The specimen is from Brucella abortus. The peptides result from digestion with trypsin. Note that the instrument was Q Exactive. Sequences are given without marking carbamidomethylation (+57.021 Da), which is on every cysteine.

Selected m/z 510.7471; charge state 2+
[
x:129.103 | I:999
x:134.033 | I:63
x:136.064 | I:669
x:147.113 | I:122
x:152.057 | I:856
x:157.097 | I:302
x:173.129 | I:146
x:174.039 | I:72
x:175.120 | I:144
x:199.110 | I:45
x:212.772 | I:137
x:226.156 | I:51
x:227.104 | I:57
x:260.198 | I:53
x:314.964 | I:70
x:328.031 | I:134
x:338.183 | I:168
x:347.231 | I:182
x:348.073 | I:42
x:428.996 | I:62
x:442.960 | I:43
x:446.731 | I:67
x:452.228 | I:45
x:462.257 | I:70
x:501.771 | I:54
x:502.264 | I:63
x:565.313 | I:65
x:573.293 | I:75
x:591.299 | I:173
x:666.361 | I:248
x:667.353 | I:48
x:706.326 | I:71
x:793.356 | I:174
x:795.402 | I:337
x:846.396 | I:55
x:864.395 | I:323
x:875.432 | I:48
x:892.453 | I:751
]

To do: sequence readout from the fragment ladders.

The precursor sits at m/z 510.7471 with charge 2+, so the neutral mass is 1019.480 Da.

Stepping through the y ions from the C-terminus, beginning from water plus a proton (19.018):
y1 147.113: +128.095 = K
y2 260.198: +113.085 = L/I
y3 347.231: +87.033 = S
y4 462.257: +115.026 = a mass that would fit D
y5 591.299: +129.042 = E
y6 706.326: +115.027 = D
y7 793.356: +87.030 = S
y8 864.395: +71.039 = A
Last y -> MH+ (whole peptide): 156.09 = possibly R, or G + V (order not shown)

Sequence with mass gaps: {156.09}ASDE{115.026}SLK. L is written for L/I.

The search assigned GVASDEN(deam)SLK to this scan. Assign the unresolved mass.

The gap of 156.09 is GV, calculated 156.090.
The gap of 115.026 is N(deam), calculated 115.027.
Calculated mass 1019.477 Da; observed 1019.480 Da.

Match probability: 0.99
Fragment matches: 147.113 -> y1; 260.198 -> y2; 347.231 -> y3; 462.257 -> y4; 591.299 -> y5; 706.326 -> y6; 793.356 -> y7; 864.395 -> y8; 157.097 -> b2; 573.293 -> y5-H2O; 129.103 -> a2